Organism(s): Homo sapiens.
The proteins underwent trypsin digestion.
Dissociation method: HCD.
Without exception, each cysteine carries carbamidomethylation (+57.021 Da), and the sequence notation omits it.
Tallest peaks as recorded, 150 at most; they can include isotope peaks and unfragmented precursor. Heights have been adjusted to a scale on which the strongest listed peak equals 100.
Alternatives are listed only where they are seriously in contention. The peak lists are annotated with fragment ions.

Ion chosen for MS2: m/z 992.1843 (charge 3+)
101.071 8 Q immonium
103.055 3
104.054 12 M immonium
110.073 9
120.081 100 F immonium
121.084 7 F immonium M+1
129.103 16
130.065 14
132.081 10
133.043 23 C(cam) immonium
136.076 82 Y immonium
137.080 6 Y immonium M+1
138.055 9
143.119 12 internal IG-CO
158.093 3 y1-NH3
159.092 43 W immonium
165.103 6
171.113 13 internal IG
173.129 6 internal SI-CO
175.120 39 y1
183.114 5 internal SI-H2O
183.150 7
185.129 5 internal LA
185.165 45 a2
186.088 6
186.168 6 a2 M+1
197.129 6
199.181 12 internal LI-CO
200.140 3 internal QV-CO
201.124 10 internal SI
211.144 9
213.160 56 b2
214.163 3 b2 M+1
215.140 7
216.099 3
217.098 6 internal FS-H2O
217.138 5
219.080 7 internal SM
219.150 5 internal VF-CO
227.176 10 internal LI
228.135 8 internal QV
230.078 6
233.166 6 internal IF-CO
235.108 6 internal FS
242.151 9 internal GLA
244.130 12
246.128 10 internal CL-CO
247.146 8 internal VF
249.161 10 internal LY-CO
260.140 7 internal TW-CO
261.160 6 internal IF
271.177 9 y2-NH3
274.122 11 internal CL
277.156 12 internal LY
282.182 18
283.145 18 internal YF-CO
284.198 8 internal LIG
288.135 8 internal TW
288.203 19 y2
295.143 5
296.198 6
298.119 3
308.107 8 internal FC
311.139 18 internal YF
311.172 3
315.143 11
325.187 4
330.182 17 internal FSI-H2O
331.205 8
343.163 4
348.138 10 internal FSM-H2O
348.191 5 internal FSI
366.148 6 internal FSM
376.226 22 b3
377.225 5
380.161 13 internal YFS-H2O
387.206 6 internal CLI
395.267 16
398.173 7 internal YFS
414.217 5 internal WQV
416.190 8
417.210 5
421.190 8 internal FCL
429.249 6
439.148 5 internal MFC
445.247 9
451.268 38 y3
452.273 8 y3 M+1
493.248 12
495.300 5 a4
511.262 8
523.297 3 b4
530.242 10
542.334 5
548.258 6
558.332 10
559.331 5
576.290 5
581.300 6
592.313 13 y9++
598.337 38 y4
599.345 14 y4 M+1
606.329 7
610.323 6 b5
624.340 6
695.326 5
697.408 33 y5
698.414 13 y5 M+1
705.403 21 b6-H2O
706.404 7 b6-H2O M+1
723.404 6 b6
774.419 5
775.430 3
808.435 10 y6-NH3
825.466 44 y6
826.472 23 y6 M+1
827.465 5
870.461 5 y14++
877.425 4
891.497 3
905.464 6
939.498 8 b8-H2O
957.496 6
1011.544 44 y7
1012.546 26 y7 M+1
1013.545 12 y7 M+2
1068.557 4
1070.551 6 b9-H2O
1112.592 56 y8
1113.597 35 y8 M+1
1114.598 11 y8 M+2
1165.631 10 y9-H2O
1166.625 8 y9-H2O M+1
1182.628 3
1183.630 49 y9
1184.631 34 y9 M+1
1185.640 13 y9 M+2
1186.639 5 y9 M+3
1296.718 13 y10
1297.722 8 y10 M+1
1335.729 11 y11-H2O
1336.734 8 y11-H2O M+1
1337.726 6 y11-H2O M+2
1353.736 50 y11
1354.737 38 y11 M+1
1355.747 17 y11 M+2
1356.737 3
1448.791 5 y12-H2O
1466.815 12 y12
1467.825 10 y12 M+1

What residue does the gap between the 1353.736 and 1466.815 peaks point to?
The gap amounts to 113.079; the matching residue is leucine or isoleucine (L/I) at residue mass 113.084.

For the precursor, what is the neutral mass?
The value is 2973.531 Da, the product of (m/z − 1.00728) and 3.

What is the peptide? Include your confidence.
VLYFSIFSMFCLIGLATWQVFYLR (prob. 0.99)

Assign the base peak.
Ion: F immonium. m/z: 120.081. Corresponds to the immonium ion of phenylalanine.